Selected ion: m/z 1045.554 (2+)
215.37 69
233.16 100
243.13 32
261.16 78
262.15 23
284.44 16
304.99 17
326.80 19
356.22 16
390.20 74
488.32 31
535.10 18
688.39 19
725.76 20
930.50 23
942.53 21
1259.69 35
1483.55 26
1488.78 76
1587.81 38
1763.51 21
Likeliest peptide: FIELVNDTIDELAELLSR
Certainty: fairly high
Modified residues: none | Formula: C93H152N22O32 | Calculated mass: 2089.0943 Da | Bonds covered: 8 of 17 | Measured neutral mass: 2089.093 Da
Annotated peaks:
215.37 69 none
233.16 100 a2
243.13 32 int IE
261.16 78 b2
262.15 23 y2
284.44 16 none
304.99 17 none
326.80 19 none
356.22 16 none
390.20 74 b3
488.32 31 y4
535.10 18 none
688.39 19 y6
725.76 20 none
930.50 23 none
942.53 21 none
1259.69 35 y11
1483.55 26 none
1488.78 76 y13
1587.81 38 y14
1763.51 21 none

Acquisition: Organism(s): Mycobacterium tuberculosis. Experimental condition: material: cells; medium: Middlebrook 7H9 with OADC; extract: whole-cell lysate, in-gel trypsin digest. Cleaved with trypsin. The spectra were recorded on Q Exactive.